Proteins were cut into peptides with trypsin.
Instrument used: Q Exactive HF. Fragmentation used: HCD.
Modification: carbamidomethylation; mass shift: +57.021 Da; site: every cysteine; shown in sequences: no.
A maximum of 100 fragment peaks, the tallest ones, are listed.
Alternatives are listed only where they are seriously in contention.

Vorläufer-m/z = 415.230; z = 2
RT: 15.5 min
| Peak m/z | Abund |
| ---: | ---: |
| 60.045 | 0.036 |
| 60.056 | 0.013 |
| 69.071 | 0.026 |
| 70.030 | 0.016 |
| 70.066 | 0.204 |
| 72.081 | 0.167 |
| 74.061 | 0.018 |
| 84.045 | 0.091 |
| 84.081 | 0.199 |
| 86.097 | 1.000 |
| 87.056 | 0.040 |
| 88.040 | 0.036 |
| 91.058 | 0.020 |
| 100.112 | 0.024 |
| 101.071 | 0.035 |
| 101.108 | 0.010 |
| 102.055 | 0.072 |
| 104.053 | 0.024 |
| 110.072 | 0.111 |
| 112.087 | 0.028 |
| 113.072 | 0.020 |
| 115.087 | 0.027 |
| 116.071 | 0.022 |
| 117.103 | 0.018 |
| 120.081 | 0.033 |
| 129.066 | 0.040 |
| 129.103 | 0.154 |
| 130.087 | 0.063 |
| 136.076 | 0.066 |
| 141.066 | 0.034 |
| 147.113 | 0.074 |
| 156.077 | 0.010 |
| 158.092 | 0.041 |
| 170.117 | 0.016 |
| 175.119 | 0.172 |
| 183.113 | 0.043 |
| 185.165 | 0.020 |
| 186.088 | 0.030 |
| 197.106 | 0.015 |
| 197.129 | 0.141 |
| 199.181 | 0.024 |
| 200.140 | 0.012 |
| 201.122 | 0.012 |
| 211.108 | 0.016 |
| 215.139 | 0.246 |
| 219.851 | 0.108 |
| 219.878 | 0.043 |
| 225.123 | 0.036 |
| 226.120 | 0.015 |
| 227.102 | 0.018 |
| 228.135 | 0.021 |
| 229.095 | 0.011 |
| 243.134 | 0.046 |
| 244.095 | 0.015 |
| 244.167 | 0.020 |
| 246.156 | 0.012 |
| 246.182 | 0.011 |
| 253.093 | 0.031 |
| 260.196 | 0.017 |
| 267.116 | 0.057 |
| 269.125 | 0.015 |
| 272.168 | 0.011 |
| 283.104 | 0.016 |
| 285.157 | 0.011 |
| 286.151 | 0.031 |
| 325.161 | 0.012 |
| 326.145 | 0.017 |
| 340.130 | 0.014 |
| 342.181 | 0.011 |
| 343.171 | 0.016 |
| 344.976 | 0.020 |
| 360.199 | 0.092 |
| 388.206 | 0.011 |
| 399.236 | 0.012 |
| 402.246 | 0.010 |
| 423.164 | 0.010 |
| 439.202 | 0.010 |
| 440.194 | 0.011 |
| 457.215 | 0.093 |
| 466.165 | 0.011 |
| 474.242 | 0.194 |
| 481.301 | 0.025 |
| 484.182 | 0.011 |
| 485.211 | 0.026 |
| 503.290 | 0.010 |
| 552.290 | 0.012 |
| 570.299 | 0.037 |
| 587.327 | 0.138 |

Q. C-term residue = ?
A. It is arginine (R).

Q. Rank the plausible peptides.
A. ELLNGQR - highly likely, 95%

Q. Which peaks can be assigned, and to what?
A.
84.05  Imm-E-H2O
86.10  Imm-L/I
87.06  Imm-N
101.07  Imm-Q
102.06  a1+
112.09  Imm-R-NH3
158.09  y1-NH3+
175.12  y1+
186.09  int(GQ)
200.14  int(LN-CO)
215.14  a2+
225.12  b2-H2O+
228.14  int(LN)
243.13  b2+
285.16  int(LNG)
286.15  y2-NH3+
343.17  y3-NH3+
360.20  y3+
457.22  y4-NH3+
474.24  y4+
570.30  y5-NH3+
587.33  y5+

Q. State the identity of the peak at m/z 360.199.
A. m/z 360.199 is labelled y3+, which refers to the last 3 residues (GQR), charge 1+.

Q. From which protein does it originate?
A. 60S ribosomal protein L13, putative (PF3D7_1004000, Q8IJZ7), residues 25 to 31.